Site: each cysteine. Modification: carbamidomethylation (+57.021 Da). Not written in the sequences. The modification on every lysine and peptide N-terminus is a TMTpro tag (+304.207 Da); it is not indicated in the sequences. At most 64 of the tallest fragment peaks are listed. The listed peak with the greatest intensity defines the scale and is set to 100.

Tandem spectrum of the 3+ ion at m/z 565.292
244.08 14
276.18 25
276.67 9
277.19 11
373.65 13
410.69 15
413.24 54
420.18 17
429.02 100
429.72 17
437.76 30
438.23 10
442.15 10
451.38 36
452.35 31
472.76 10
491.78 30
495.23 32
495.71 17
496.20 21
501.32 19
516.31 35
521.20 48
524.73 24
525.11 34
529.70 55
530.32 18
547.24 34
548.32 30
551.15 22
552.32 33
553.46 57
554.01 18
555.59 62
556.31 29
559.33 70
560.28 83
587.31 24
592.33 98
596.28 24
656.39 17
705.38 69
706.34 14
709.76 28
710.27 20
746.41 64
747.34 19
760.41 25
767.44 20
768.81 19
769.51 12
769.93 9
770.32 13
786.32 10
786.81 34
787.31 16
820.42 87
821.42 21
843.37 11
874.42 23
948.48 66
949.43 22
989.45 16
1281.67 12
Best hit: TDALDQWFHTR
Match probability: 0.99
Next best: nothing close
PTMs: only the fixed ones; Molecular formula: C70[13C]7H113N19[15N]2O22; Calculated monoisotopic mass: 1692.8545 Da; Cleavages seen: 9 of 10; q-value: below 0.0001; Protein's organism: Streptomyces formicae
Identified fragments: y2 (276.18), y5++ (373.65), b5++ (410.69), y3 (413.24), y6++ (437.76), y7++ (495.23), b2 (521.20), precursor-H2O+++ (559.33), y4 (560.28), y9++ (587.31), b3 (592.33), b4 (705.38), b4 isotope (706.34), b9++ (709.76), y5 (746.41), y5 isotope (747.34), b10++ (760.41), b5 (820.42), b5 isotope (821.42), y6 (874.42), b6 (948.48), b6 isotope (949.43), y7 (989.45), b8 (1281.67)

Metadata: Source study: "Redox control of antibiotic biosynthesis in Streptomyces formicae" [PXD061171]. The sample under study is from Streptomyces formicae. Sample details: material: whole-cell biomass; medium: SFM agar; time: 5 days growth. The protease used was trypsin. Acquisition details: instrument Orbitrap Eclipse, fragmentation CID. Fragment m/z values are accurate only to about 0.5.